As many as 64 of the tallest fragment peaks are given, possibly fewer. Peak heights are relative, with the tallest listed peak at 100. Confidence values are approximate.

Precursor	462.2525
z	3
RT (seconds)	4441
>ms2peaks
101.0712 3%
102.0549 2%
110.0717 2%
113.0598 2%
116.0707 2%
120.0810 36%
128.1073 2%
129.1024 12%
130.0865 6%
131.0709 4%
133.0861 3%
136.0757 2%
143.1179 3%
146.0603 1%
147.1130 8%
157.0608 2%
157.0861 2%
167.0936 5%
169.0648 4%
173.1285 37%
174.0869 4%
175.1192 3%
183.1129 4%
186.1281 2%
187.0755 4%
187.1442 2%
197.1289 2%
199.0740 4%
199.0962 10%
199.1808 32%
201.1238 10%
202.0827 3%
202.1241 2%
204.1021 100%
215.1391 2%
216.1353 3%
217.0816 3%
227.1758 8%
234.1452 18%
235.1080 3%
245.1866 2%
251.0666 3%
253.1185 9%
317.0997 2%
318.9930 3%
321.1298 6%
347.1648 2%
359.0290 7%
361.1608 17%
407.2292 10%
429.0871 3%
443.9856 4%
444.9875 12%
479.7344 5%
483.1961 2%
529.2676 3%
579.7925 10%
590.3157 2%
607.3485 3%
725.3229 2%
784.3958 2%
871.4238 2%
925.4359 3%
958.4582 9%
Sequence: LLTVSSH[+57.0215]NLESK
Probability correct: 90%
Theoretical neutral mass: 1383.7358 Da
Bonds covered: 8 of 11
From protein: Proactivator polypeptide-like 1 (PSAPL1, Q6NUJ1)
Residues: 402-413
Protein's organism: Homo sapiens
Residues whose order the peaks leave open: N8-E10
Peaks accounted for:
y1: 147.1130
y2: 234.1452
y5: 590.3157
y6: 784.3958
y7: 871.4238
y8: 958.4582
y8++: 479.7344
y9++: 529.2676
y10++: 579.7925
b2: 227.1758
y1-H2O: 129.1024
y1-NH3: 130.0865
y2-H2O: 216.1353
a2: 199.1808
internal SSH[+57.0215]N: 483.1961
E immonium: 102.0549
H immonium: 110.0717

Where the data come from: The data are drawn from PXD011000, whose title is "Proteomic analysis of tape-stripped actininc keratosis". Derived from Homo sapiens. Conditions of this sample: material: skin stratum corneum (tape strip); clinical group: normal skin. Enzyme: trypsin. Fragment spectra were generated by HCD and measured on Q Exactive.